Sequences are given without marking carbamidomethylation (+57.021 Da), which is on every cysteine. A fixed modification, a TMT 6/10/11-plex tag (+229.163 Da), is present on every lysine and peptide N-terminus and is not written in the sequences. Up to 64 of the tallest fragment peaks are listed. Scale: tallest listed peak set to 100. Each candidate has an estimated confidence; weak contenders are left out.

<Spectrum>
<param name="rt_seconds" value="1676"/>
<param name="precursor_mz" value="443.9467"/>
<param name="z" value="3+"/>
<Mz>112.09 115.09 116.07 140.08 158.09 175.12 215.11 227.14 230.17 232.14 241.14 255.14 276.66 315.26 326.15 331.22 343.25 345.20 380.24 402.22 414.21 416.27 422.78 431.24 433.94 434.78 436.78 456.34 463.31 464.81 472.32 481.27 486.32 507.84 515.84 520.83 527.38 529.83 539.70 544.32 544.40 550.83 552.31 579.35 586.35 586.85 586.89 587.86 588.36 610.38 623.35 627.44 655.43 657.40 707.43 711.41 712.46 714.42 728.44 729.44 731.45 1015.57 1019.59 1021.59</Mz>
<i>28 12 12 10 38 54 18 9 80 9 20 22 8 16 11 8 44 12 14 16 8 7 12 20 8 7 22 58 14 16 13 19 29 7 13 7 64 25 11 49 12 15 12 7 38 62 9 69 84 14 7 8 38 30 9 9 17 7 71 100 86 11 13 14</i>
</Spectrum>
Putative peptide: GDKLVSPR
Certainty: 99%
Runners-up: -
Monoisotopic mass: 1328.8182 Da
Cleavages seen: 6 of 7
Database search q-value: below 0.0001
Protein match: Meprin A subunit alpha (Mep1a, P28825)
Precursor neutral mass: 1328.818 Da
Residues whose order the peaks leave open: G1-D2
Peaks accounted for: 112.09 is imm R-NH3; 158.09 is y1-NH3; 175.12 is y1; 230.17 is cleaved tag; 255.14 is y2-NH3; 380.24 is b3++; 402.22 is b2; 436.78 is b4++; 464.81 is y6++; 486.32 is b5++; 520.83 is b6-H2O++; 529.83 is b6++
Probably mixed in: NHAAPFSK [z=3] - 463.31 is y2; 481.27 is b2; 552.31 is b3; 610.38 is y3; 623.35 is b4; 707.43 is y4

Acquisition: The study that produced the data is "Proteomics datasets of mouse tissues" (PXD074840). Species: Mus musculus. The sample: strain: C57BL/6N; sex: male and female mixed in TMT set. The protein sample was treated with trypsin for digestion. MS/MS on Orbitrap Exploris 240, fragmentation by HCD.